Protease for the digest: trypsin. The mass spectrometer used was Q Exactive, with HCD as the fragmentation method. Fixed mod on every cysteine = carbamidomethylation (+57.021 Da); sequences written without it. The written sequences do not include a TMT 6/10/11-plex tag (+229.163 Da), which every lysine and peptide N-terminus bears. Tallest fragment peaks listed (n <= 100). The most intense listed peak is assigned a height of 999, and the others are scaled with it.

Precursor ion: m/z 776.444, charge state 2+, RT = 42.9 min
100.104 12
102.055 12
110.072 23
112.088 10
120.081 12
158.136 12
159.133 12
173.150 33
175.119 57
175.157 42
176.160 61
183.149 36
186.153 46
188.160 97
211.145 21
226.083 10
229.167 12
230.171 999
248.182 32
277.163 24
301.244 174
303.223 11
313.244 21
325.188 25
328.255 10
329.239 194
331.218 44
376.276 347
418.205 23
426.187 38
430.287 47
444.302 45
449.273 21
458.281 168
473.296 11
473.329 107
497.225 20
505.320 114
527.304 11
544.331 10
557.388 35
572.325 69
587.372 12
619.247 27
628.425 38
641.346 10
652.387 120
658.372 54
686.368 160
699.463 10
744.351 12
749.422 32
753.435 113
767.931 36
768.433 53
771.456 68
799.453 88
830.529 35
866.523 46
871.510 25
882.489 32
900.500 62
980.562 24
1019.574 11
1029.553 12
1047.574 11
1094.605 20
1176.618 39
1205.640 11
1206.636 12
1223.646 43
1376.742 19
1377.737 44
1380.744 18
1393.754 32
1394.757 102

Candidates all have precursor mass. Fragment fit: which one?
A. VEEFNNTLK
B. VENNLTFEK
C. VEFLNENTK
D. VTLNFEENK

Candidate B.

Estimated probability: 0.99
Assignments: 376.276 = y1; 505.320 = y2; 652.387 = y3; 753.435 = y4; 866.523 = y5; 980.562 = y6; 1094.605 = y7; 1223.646 = y8; 329.239 = b1; 458.281 = b2; 572.325 = b3; 686.368 = b4; 799.453 = b5; 900.500 = b6; 1047.574 = b7; 1176.618 = b8; 1205.640 = y8-H2O; 882.489 = b6-H2O; 1029.553 = b7-H2O; 301.244 = a1; 430.287 = a2; 544.331 = a3; 658.372 = a4; 771.456 = a5; 1019.574 = a7; 767.931 = parent-NH3++; 102.055 = E immonium; 120.081 = F immonium; 230.171 = intact tag; 768.433 = parent-NH3++ M+1; 1206.636 = y8-H2O M+1